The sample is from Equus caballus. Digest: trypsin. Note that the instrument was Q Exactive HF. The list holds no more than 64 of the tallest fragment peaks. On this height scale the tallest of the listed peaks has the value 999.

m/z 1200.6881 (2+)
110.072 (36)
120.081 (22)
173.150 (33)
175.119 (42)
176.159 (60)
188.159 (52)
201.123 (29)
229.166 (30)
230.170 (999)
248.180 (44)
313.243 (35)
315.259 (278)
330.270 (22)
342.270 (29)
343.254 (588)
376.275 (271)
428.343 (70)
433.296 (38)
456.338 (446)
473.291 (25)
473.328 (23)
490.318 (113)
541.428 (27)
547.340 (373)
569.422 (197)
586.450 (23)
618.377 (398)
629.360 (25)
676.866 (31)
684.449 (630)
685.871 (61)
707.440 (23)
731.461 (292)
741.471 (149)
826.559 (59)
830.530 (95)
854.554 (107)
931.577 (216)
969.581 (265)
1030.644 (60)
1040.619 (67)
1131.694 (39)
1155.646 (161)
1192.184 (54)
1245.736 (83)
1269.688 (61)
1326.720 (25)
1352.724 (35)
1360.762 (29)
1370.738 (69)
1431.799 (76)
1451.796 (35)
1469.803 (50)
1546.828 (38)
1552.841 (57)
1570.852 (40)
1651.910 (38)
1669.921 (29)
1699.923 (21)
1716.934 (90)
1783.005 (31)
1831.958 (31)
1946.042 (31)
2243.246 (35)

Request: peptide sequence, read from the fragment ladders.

The precursor's neutral mass is 2399.362 Da, given m/z 1200.6881 and charge 2+.

The y-ion series, read from the C-terminus, with a start of 19.018 (water plus a proton):
y1 376.275: +357.257 = K(+229.16)
y2 490.318: +114.043 = N
y3 547.340: +57.022 = G
y4 618.377: +71.037 = A
y5 731.461: +113.084 = L/I
y6 830.530: +99.069 = V
y7 931.577: +101.047 = T
y8 1030.644: +99.067 = V
y9 1131.694: +101.050 = T
y10 1245.736: +114.042 = N
y11 1360.762: +115.026 = D
y12 1431.799: +71.037 = A
y13 1546.828: +115.029 = D
y15 1716.934: +170.106 = a gap consistent with A + V, or G + L/I
y16 1831.958: +115.024 = D
Mass difference, last y ion to MH+: 568.41 = a gap (residues unknown)

Here is the b series, read from the N-terminus and starting from a proton (1.007):
b1 343.254: +342.247 = L/I with the terminal +229.16
b2 456.338: +113.084 = L/I
b3 569.422: +113.084 = L/I
b4 684.449: +115.027 = D
b5 741.471: +57.022 = G
b6 854.554: +113.083 = L/I
b7 969.581: +115.027 = D
b8 1040.619: +71.038 = A
b9 1155.646: +115.027 = D
b10 1269.688: +114.042 = N
b11 1370.738: +101.050 = T
b12 1469.803: +99.065 = V
b13 1570.852: +101.049 = T
b14 1669.921: +99.069 = V
b15 1783.005: +113.084 = L/I

The matched peptide is (tmt)-IILDGLDADNTVTVIAGNK(tmt), calculated mass 2399.368 Da. Telling L from I takes more than these masses.

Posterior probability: 0.99
Ions assigned: 201.123 (int(TV)), 230.170 (tag ion), 315.259 (a1), 343.254 (b1), 376.275 (y1), 428.343 (a2), 456.338 (b2), 473.291 (y2-NH3), 490.318 (y2), 541.428 (a3), 547.340 (y3), 569.422 (b3), 618.377 (y4), 684.449 (b4), 731.461 (y5), 741.471 (b5), 826.559 (a6), 830.530 (y6), 854.554 (b6), 931.577 (y7), 969.581 (b7), 1030.644 (y8), 1040.619 (b8), 1131.694 (y9), 1155.646 (b9), 1192.184 (prec-NH3^2+), 1245.736 (y10), 1269.688 (b10), 1352.724 (b11-H2O), 1360.762 (y11), 1370.738 (b11), 1431.799 (y12), 1451.796 (b12-H2O), 1469.803 (b12), 1546.828 (y13), 1552.841 (b13-H2O), 1570.852 (b13), 1651.910 (b14-H2O), 1669.921 (b14), 1716.934 (y15), 1783.005 (b15), 1831.958 (y16)